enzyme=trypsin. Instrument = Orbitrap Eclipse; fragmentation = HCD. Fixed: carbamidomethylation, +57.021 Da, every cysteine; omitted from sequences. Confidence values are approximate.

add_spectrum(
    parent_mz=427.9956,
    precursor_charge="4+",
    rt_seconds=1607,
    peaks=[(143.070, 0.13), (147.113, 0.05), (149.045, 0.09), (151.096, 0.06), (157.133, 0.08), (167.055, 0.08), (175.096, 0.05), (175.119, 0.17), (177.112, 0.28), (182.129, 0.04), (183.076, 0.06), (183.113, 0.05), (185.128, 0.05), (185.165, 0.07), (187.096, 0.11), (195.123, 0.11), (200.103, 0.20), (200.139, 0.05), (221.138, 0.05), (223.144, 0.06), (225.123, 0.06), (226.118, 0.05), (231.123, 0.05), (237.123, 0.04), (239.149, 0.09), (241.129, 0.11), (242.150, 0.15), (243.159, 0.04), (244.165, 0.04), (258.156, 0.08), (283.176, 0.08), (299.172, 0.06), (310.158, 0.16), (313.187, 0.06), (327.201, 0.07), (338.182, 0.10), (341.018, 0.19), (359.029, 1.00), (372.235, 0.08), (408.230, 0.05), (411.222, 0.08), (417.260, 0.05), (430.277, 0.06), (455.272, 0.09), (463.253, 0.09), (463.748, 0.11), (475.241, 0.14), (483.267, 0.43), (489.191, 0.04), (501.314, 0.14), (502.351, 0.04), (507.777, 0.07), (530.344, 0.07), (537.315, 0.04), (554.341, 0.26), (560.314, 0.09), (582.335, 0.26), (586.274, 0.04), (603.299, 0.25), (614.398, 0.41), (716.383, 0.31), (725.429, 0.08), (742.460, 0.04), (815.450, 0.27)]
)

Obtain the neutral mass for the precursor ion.
It comes to 1707.953 Da, via (m/z − 1.00728) × 4.

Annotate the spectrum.
m/z 175.119: y1 +R
m/z 338.182: y2 +Y
m/z 475.241: y3 +H
m/z 603.299: y4 +Q
m/z 716.383: y5 +I
m/z 815.450: y6 +V
m/z 408.230: y6 2+
m/z 507.777: y8 2+ +AQ
m/z 258.156: b2 +TR
m/z 483.267: b4 +PQ
m/z 582.335: b5 +V
m/z 586.274: y4-NH3
m/z 463.748: y7-NH3 2+
m/z 241.129: b2-NH3
m/z 455.272: a4
m/z 554.341: a5
m/z 299.172: AQV internal
m/z 313.187: LAQ internal

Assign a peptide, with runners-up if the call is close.
  TRPQVLAQVIQHYR | secure

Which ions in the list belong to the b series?
b2, b4 and b5.